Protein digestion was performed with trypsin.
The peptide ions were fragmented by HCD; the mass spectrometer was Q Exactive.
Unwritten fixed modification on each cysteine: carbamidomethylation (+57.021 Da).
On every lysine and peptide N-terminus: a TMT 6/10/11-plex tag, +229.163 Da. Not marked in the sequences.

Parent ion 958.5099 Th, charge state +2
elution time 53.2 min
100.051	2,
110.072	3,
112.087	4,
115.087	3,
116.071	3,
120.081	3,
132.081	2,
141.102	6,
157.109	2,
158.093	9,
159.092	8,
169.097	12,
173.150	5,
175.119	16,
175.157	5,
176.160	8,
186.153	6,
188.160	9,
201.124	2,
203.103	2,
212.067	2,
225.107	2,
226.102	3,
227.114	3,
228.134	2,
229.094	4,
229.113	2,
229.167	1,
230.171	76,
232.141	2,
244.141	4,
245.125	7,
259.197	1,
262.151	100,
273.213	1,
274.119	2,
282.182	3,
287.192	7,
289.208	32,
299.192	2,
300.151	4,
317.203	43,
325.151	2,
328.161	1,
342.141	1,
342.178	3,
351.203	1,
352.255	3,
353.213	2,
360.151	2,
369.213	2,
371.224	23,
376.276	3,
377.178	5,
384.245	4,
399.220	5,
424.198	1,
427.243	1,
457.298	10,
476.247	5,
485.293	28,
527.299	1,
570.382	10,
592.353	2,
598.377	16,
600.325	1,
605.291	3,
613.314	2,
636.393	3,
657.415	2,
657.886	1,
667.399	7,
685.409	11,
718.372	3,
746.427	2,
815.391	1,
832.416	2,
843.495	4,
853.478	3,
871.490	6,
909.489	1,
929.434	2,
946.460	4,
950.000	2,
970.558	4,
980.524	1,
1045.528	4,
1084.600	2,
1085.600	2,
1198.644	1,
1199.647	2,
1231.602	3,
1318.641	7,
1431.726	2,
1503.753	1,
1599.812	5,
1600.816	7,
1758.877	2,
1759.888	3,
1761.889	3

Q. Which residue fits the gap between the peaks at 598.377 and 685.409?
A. They sit 87.032 apart, and that matches serine (S) (residue mass 87.032).

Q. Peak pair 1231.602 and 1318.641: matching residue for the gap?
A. Spacing 87.039 -> serine (S), residue mass 87.032.

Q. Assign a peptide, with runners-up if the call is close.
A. SPAISWVNNLEVDSR (0.99)

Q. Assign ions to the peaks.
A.
mz,ion
262.151,y2
230.171,tag ion
317.203,b1
289.208,a1
485.293,b3
598.377,b4
175.119,y1
169.097,int PA
685.409,b5
457.298,a3
570.382,a4
158.093,y1-NH3
159.092,W immonium
1318.641,y11
245.125,y2-NH3
1600.816,y14 iso1
667.399,b5-H2O
871.490,b6
141.102,int PA-CO
1599.812,y14
476.247,y4
377.178,y3
946.460,y8
1045.528,y9
970.558,b7
843.495,a6
112.087,R-NH3 immonium
244.141,y2-H2O
229.094,int NN
853.478,b6-H2O
282.182,int PAI
1231.602,y10
718.372,y6
342.178,int NNL
605.291,y5
157.109,y1-H2O
274.119,int SW
950.000,precursor-NH3++
369.213,int PAIS
360.151,y3-NH3
832.416,y7
1431.726,y12
228.134,int NL
1085.600,b8 iso1
1199.647,b9 iso1
657.415,a5
201.124,int IS
1084.600,b8
929.434,y8-NH3
328.161,int VNN
1198.644,b9
815.391,y7-NH3

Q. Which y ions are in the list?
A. y1, y2, y3, y4, y5, y6, y7, y8, y9, y10, y11, y12 and y14.

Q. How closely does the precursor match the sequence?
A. The m/z should be 958.5074 in theory, so the error is +2.6 ppm.

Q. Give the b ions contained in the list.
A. b1, b3, b4, b5, b6, b7, b8 and b9.